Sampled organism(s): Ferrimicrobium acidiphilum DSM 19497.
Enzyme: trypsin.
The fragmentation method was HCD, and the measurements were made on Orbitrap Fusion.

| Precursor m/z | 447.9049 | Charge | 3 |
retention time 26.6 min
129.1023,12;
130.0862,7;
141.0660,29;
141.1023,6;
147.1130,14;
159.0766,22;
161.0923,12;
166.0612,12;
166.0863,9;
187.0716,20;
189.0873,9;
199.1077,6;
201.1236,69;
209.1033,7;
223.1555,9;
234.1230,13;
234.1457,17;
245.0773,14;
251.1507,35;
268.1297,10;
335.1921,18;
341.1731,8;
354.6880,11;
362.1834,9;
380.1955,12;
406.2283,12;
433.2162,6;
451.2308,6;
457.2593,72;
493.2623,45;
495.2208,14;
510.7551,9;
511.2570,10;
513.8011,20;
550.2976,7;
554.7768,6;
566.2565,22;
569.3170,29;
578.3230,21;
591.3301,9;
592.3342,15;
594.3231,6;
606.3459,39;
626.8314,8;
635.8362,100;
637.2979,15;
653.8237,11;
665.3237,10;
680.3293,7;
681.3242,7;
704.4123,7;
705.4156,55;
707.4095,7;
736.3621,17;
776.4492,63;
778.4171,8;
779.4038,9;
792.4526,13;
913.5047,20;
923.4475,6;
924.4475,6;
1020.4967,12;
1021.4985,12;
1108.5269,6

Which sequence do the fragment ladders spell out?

The precursor m/z of 447.9049 at charge 3+ translates to a neutral mass of 1340.693 Da.

Beginning at water plus a proton (19.018), read the y ions from the C-terminus:
y1 147.1130: +128.0952 = K
y2 234.1457: +87.0327 = S
y3 335.1921: +101.0464 = T
y4 406.2283: +71.0362 = A
y5 493.2623: +87.0340 = S
y6 606.3459: +113.0836 = L/I
y7 705.4156: +99.0697 = V
y8 776.4492: +71.0336 = A
y9 913.5047: +137.0555 = H
The last y ion falls 428.20 short of MH+, which corresponds to a gap, not read here

Starting from a proton (1.007), the b series reads from the N-terminus:
b 187.0716: +186.0643 = a gap that could be W, or A + D, or E + G
b 566.2565: +379.1849 = a gap, not read here
b 637.2979: +71.0414 = A
b 736.3621: +99.0642 = V

b 187.0716 plus y 913.5047 differs from the neutral mass plus two protons by 242.13 = a gap that could be E + L/I, or K + N

The steps fix [gap 186.0643][gap 242.13]HAVLSATSK, where a mass stands for residues that they leave open. I and L are not distinguished.

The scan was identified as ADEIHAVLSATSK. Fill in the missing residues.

186.0643: AD, 186.064 by calculation
242.13: EI, 242.127 by calculation
Calculated mass 1340.694 Da; observed 1340.693 Da.

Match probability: 0.99
Fragment ions:
y1-H2O 129.10
y1-NH3 130.09
y1 147.11
a2 159.08
internal-TS-CO 161.09
b2 187.07
internal-TS 189.09
internal-LS 201.12
internal-HA 209.10
internal-IH-CO 223.16
y2 234.15
internal-DE 245.08
internal-IH 251.15
y3 335.19
internal-EIH-H2O 362.18
internal-EIH 380.20
y4 406.23
internal-EIHA 451.23
y9^2+ 457.26
y5 493.26
internal-DEIH 495.22
y10^2+ 513.80
b5 566.26
y11-H2O^2+ 569.32
y11^2+ 578.32
y6 606.35
y12-H2O^2+ 626.83
y12^2+ 635.84
b6 637.30
y7 705.42
b7 736.36
y8 776.45
y9 913.50